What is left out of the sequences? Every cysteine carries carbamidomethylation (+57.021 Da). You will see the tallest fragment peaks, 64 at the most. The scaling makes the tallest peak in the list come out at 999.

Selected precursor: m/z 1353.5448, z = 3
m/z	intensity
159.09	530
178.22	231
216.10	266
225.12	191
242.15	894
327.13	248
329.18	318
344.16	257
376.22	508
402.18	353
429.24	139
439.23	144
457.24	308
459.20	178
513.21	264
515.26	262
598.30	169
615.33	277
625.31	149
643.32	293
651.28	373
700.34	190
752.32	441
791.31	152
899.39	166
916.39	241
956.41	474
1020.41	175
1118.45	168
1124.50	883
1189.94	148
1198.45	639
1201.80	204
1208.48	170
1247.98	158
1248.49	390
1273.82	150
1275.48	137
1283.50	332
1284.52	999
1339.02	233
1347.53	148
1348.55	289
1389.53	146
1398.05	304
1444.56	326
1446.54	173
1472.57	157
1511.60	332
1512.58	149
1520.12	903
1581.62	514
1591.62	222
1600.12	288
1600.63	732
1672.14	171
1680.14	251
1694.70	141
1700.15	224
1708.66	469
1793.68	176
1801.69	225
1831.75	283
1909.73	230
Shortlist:
1. LQSGAWGCCPFTQAVCCEDHIHCCPAGFTCDTQK [confident, 99%]
Modifications: only the fixed ones
Chemical formula: C167H248N50O55S7
Calculated mass: 4057.6191 Da
Precursor mass error: -1.6 ppm
Bond coverage: 24 of 33
Neutral mass: 4057.613 Da
Peak identities:
| m/z | ion |
|---|---|
| 1284.52 | y11 |
| 1520.12 | y25^2+ |
| 242.15 | b2 |
| 1124.50 | y10 |
| 1600.63 | y26^2+ isotope |
| 1198.45 | y19^2+ |
| 159.09 | Imm-W |
| 1581.62 | y13 |
| 376.22 | y3 |
| 956.41 | y8 |
| 1708.66 | y28^2+ |
| 752.32 | y6 |
| 1248.49 | y20^2+ isotope |
| 651.28 | y5 |
| 402.18 | internal SGAW |
| 1511.60 | y25-NH3^2+ |
| 1283.50 | y21^2+ |
| 1444.56 | y12 |
| 329.18 | b3 |
| 457.24 | b5 |
| 1398.05 | y23^2+ |
| 643.32 | b6 |
| 1348.55 | b12-NH3 |
| 1600.12 | y26^2+ |
| 1831.75 | y15 |
| 615.33 | a6 |
| 216.10 | internal QS |
| 344.16 | internal QSGA |
| 1680.14 | y27^2+ |
| 916.39 | y15^2+ |
| 1339.02 | y22-NH3^2+ |
| 1801.69 | y29^2+ |
| 1700.15 | y28-NH3^2+ |
| 1591.62 | y26-NH3^2+ |
| 225.12 | b2-NH3 |
| 700.34 | b7 |
| 1020.41 | b9 |
| 1118.45 | y18^2+ |
| 899.39 | y7 |
| 1247.98 | y20^2+ |
| 791.31 | y13^2+ |
| 625.31 | b6-H2O |
| 1189.94 | y19-NH3^2+ |
| 1347.53 | y22^2+ |
| 1389.53 | y23-NH3^2+ |
| 439.23 | b5-H2O |
| 1694.70 | y14 |
| 429.24 | a5 |

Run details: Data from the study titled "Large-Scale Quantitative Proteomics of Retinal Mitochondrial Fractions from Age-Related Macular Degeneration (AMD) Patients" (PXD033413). In terms of species, the sample is from Homo sapiens. Experimental condition: material: retinal pigment epithelium, organelle-enriched fraction; clinical group: early AMD (Minnesota Grading System stage 2). The peptides result from digestion with trypsin. Measurements were performed with Orbitrap Fusion Lumos as the instrument.